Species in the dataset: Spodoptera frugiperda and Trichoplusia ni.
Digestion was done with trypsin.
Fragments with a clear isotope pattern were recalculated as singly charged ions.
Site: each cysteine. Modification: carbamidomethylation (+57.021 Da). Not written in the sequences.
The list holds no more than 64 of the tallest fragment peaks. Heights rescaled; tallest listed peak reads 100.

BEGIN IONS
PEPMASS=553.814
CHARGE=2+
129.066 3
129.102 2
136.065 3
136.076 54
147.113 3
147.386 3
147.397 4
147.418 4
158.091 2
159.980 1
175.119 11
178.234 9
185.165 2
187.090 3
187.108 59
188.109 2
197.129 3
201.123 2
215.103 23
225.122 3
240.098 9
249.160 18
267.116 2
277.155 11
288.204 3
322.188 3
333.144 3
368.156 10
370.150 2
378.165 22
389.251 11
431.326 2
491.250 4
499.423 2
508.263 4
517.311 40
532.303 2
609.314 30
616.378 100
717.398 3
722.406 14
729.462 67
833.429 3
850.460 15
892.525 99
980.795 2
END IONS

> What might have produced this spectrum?
1) DVYLVQTLR [0.99]

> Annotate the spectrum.
136.076	immonium Y
158.091	y1-NH3
175.119	y1
187.108	a2
188.109	a2 M+1
215.103	b2
249.160	YL-CO internal
277.155	YL internal
288.204	y2
378.165	b3
389.251	y3
491.250	b4
517.311	y4
616.378	y5
729.462	y6
892.525	y7

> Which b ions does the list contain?
b2, b3 and b4.